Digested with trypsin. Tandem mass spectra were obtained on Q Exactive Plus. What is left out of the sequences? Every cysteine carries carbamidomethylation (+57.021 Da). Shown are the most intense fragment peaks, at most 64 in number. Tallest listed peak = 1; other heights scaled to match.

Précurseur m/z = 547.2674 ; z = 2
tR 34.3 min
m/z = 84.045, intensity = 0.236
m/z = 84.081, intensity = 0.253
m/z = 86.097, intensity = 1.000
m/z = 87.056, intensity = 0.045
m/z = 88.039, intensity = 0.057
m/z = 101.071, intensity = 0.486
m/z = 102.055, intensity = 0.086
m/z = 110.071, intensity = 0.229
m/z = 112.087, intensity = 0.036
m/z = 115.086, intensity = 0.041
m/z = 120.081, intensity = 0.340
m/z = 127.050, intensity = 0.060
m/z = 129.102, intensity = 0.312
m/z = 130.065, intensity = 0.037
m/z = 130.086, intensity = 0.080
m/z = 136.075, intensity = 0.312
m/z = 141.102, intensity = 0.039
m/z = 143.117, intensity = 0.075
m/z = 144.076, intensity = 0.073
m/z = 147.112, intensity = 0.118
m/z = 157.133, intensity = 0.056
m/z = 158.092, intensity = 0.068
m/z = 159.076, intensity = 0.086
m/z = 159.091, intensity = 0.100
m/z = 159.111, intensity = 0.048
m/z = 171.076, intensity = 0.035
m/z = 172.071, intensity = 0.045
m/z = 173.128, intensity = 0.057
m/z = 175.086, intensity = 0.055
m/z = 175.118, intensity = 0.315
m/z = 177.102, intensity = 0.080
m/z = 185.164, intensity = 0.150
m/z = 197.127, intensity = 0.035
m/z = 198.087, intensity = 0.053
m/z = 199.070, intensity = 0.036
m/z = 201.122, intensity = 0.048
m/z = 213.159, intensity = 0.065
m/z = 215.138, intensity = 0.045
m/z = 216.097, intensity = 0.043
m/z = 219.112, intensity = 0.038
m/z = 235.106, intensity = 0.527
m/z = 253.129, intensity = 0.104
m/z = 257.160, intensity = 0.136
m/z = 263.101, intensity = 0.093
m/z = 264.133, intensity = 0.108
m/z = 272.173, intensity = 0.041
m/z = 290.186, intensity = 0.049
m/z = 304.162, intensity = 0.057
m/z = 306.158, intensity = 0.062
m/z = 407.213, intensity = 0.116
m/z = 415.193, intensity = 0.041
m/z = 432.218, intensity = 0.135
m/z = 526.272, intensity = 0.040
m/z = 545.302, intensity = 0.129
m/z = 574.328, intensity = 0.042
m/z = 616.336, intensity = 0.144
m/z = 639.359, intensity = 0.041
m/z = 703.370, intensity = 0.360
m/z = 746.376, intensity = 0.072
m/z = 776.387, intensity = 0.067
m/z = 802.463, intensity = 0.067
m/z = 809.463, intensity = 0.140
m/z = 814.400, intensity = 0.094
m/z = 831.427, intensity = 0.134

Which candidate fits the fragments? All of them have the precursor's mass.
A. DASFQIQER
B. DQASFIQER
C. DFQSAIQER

Answer: C
Compare the matched b and y ions: 4 for A, 4 for B and 8 for C.

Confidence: 99%
Peaks accounted for: 84.045 immonium E-H2O; 86.097 immonium L/I; 88.039 a(1); 101.071 immonium Q; 102.055 immonium E; 112.087 immonium R-NH3; 120.081 immonium F; 158.092 y(1)-NH3; 159.076 int(SA); 175.118 y(1); 198.087 int(QS-H2O); 216.097 int(QS); 235.106 a(2); 263.101 b(2); 304.162 y(2); 407.213 y(7)-H2O^2; 415.193 y(3)-NH3; 432.218 y(3); 545.302 y(4); 616.336 y(5); 703.370 y(6); 814.400 y(7)-NH3; 831.427 y(7)